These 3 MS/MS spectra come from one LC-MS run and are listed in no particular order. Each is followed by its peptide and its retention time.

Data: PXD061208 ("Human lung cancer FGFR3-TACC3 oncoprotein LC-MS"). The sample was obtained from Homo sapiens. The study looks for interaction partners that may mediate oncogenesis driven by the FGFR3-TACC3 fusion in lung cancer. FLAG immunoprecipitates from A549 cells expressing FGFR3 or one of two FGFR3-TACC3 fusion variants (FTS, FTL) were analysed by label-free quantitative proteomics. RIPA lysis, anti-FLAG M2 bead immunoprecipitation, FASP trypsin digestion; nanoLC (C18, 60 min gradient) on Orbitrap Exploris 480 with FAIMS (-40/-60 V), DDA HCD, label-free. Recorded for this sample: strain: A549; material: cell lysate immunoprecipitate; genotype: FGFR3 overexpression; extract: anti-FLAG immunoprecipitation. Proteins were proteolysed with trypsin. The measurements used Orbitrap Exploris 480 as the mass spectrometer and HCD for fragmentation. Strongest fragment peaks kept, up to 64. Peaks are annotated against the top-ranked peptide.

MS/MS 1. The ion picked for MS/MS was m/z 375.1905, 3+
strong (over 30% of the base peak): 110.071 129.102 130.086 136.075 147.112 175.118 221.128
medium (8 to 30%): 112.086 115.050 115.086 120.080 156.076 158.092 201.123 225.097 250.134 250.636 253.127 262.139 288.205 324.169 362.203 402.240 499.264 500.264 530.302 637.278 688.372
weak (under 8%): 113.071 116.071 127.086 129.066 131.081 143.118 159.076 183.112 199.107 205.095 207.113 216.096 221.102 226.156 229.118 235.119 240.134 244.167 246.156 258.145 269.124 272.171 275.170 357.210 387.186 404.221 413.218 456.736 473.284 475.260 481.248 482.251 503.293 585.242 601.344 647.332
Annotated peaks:
- 175.118: y1 +R
- 288.205: y2 +L
- 402.240: y3 +N
- 473.284: y4 +A
- 530.302: y5 +G
- 601.344: y6 +A
- 688.372: y7 +S
- 413.218: y8++ +H
- 456.736: y9++ +S
- 115.050: b2 +GG
- 158.092: y1-NH3
- 216.096: int. SAG
- 110.071: H immonium
- 112.086: R-NH3 immonium
Match: GGPSHSAGANLR
Match probability: 0.99
Elution time: 13.4 minutes

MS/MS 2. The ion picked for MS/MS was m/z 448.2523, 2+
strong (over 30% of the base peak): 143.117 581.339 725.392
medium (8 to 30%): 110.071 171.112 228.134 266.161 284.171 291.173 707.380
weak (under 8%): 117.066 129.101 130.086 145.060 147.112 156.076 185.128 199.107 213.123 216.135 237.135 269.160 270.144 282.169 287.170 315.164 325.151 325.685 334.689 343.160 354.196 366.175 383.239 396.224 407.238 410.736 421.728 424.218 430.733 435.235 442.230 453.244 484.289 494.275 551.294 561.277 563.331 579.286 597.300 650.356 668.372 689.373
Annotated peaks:
- 147.112: y1 +K
- 284.171: y2 +H
- 383.239: y3 +V
- 484.289: y4 +T
- 581.339: y5 +P
- 291.173: y5++
- 668.372: y6 +S
- 334.689: y6++
- 725.392: y7 +G
- 171.112: b2 +GL
- 228.134: b3 +G
- 315.164: b4 +S
- 129.101: y1-H2O
- 130.086: y1-NH3
- 266.161: y2-H2O
- 563.331: y5-H2O
- 282.169: y5-H2O++
- 650.356: y6-H2O
- 325.685: y6-H2O++
- 707.380: y7-H2O
- 354.196: y7-H2O++
- 410.736: y8-H2O++
- 143.117: a2
- 287.170: a4
- 117.066: int. GS-CO
- 145.060: int. GS
- 199.107: int. PT
- 237.135: int. VH
- 343.160: int. GSPT
- 435.235: int. PTVH
- 110.071: H immonium
Match: GLGSPTVHK
Match probability: 0.99
Elution time: 15.0 minutes

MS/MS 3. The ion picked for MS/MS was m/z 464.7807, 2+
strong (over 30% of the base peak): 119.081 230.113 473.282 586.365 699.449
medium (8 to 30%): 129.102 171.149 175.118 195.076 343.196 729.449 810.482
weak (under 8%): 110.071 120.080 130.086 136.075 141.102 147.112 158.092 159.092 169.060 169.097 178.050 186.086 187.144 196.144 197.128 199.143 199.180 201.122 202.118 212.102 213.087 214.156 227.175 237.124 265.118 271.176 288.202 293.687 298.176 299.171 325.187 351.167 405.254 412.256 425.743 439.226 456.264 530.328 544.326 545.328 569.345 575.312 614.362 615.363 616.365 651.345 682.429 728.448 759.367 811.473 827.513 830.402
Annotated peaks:
- 175.118: y1 +R
- 288.202: y2 +L
- 473.282: y4 +GQ
- 586.365: y5 +L
- 293.687: y5++
- 699.449: y6 +L
- 827.513: y7 +Q
- 230.113: b2 +TQ
- 343.196: b3 +L
- 158.092: y1-NH3
- 271.176: y2-NH3
- 682.429: y6-NH3
- 810.482: y7-NH3
- 212.102: b2-H2O
- 213.087: b2-NH3
- 325.187: b3-H2O
- 202.118: a2
- 456.264: precursor-NH3++
- 186.086: int. GQ
- 199.180: int. LL-CO
- 227.175: int. LL
- 299.171: int. LGQ
- 412.256: int. QLLG
Match: TQLLGQLR
Match probability: 0.99
Elution time: 31.4 minutes